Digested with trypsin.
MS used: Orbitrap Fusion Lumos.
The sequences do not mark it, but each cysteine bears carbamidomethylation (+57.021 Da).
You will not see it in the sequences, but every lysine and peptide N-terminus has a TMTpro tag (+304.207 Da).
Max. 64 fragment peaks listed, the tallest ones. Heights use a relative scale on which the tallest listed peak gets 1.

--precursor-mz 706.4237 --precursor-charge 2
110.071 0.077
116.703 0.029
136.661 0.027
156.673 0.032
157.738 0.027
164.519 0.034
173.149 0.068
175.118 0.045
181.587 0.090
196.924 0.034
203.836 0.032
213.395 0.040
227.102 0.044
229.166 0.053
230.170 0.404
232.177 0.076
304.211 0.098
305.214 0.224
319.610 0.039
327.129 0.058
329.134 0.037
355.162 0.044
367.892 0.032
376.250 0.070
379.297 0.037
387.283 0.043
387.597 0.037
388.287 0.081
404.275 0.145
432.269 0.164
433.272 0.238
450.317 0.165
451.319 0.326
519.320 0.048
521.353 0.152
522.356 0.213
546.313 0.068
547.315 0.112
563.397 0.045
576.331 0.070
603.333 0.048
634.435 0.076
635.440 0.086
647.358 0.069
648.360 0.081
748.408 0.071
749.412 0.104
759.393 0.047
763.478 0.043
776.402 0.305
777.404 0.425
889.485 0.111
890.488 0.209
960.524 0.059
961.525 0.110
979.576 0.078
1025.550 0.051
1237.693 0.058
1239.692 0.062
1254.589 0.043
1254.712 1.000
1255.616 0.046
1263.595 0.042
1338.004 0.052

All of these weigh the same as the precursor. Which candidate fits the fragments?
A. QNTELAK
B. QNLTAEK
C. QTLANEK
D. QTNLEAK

Pick A, QNTELAK. Number of matched b and y ions: 10 for A, 5 for B, 4 for C and 7 for D.

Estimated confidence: 99%
Ions assigned:
b4 777.404
y1 451.319
b1 433.272
intact tag 305.214
y2 522.356
b5 890.488
b2 547.315
b6 961.525
a4 749.412
y3 635.440
b3 648.360
y6 979.576
a2 519.320
b4-H2O 759.393